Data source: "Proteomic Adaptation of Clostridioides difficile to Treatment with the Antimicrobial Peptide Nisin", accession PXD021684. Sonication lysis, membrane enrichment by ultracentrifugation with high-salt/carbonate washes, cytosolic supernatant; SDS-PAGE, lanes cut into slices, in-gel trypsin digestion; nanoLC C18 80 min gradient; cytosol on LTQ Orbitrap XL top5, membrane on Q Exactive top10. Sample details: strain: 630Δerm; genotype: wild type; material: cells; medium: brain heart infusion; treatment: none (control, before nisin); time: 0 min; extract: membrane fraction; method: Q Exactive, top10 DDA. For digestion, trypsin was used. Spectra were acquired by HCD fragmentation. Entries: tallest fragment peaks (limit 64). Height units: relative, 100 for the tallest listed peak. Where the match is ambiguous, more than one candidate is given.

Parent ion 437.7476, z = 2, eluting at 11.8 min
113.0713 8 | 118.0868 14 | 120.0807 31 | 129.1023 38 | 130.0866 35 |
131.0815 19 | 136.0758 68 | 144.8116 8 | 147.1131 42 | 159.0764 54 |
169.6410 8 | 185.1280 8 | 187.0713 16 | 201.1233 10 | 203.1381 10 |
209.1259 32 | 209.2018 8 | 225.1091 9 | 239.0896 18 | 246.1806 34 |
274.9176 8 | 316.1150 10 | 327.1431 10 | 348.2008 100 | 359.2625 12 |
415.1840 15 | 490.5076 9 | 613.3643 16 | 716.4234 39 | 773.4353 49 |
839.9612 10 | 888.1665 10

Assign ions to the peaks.
129.1023 (y1-H2O); 130.0866 (y1-NH3); 131.0815 (a2); 147.1131 (y1); 159.0764 (b2); 246.1806 (y2); 316.1150 (GEE internal); 359.2625 (y3); 415.1840 (GEEV internal); 716.4234 (y6); 773.4353 (y7)

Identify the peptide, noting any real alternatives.
TGEEVIVK, probability 98%

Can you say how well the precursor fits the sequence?
m/z (calc) = 437.7477; error = -0.1 ppm.

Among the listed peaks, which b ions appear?
b2.

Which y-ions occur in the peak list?
y1, y2, y3, y6 and y7.